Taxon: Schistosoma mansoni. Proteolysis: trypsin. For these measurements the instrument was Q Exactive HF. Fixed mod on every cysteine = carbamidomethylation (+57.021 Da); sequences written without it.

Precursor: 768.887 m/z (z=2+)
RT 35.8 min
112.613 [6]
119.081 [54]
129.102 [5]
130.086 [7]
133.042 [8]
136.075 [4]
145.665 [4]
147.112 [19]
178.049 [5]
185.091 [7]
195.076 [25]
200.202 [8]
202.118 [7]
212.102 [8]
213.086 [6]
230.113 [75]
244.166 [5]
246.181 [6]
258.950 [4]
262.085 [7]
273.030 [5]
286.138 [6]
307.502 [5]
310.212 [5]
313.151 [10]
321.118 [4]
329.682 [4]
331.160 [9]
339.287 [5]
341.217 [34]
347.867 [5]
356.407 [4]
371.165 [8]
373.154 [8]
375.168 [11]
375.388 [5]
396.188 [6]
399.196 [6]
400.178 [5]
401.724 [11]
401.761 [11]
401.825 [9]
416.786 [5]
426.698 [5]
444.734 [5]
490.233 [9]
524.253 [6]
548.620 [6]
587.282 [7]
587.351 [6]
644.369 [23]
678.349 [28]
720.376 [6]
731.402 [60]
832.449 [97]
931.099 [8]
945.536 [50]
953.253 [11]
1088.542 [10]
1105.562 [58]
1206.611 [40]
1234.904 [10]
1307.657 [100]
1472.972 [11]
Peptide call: TQTTCLTSGNNLVK
Certainty: 0.99
Next best: -
Calculated mass: 1535.7614 Da
Share of listed intensity explained: 62%
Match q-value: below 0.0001
Protein: cGMP-dependent protein kinase 1 (cGK1, E7BBH9)
Protein positions: 25-38
Protein's organism: Schistosoma mansoni
Observed mass: 1535.759 Da
Residues the ladder does not order: T1-Q2, N10-L12
Identified fragments: 147.11 [y1], 246.18 [y2], 587.35 [y5], 644.37 [y6], 731.40 [y7], 832.45 [y8], 945.54 [y9], 1105.56 [y10], 1206.61 [y11], 1307.66 [y12], 230.11 [b2], 331.16 [b3], 129.10 [y1-H2O], 130.09 [y1-NH3], 1088.54 [y10-NH3], 212.10 [b2-H2O], 213.09 [b2-NH3], 313.15 [b3-H2O], 202.12 [a2], 262.09 [internal TC], 375.17 [internal TCL], 399.20 [internal GNNL], 133.04 [immonium C(cam)]